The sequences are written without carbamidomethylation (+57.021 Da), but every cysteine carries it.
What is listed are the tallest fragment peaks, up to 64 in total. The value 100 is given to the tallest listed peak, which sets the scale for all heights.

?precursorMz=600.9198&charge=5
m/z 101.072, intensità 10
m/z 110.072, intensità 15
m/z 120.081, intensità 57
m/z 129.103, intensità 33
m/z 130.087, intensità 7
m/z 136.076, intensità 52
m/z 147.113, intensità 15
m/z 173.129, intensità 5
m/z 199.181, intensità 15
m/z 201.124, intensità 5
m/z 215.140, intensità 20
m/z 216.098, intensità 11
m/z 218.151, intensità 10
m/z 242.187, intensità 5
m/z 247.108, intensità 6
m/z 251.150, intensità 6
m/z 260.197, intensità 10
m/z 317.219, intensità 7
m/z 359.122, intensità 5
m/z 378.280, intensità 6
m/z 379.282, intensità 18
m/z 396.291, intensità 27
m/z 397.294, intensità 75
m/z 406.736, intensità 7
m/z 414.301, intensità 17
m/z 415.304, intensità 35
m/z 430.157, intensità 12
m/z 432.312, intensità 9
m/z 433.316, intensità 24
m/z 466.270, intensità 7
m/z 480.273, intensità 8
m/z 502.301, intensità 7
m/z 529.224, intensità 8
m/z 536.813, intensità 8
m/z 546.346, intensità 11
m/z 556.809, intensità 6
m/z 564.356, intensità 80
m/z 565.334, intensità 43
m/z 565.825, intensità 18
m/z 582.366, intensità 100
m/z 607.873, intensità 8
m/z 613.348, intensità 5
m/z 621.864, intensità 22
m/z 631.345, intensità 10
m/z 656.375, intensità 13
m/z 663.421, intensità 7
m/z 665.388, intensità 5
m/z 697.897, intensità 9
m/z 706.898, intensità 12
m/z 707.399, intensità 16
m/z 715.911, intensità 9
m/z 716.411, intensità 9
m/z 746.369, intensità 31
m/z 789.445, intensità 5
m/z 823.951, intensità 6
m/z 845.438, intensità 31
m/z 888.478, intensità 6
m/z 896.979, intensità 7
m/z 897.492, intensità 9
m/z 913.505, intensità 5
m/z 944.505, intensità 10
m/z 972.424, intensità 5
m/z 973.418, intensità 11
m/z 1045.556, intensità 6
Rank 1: (carb)-RKPIHHFLGISTFSQYTVVDENAVAK
Match confidence: 99%
Also possible: none in contention
Molecular formula: C136H210N38O39
Bonds covered: 18 of 25
Protein match: Alcohol dehydrogenase 1A (ADH1A, P07327)
Protein positions: 135-160
Organism: Homo sapiens
Precursor neutral mass: 2999.563 Da
Matched peaks:
101.07	imm Q
110.07	imm H
120.08	imm F
129.10	y(1)-H2O+
130.09	y(1)-NH3+
136.08	imm Y
147.11	y(1)+
201.12	y(2)-NH3+
216.10	int. SQ
218.15	y(2)+
251.15	int. IH
317.22	y(3)+
359.12	int. DEN
406.74	b(6)++
430.16	int. DENA
480.27	b(7)++
502.30	y(5)+
536.81	b(8)++
556.81	b(9)-NH3++
565.33	b(9)++
613.35	b(10)-NH3++
621.86	b(10)++
631.35	y(6)+
656.38	b(11)-H2O++
665.39	b(11)++
706.90	b(12)-H2O++
707.40	b(12)-NH3++
715.91	b(12)++
716.41	b(12)++ isotope
746.37	y(7)+
789.45	b(13)++
823.95	b(14)-H2O++
845.44	y(8)+
888.48	b(15)-NH3++
896.98	b(15)++
944.51	y(9)+
1045.56	y(10)+

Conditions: The sample derives from Homo sapiens. The proteins underwent trypsin digestion. Fragmentation was carried out by HCD.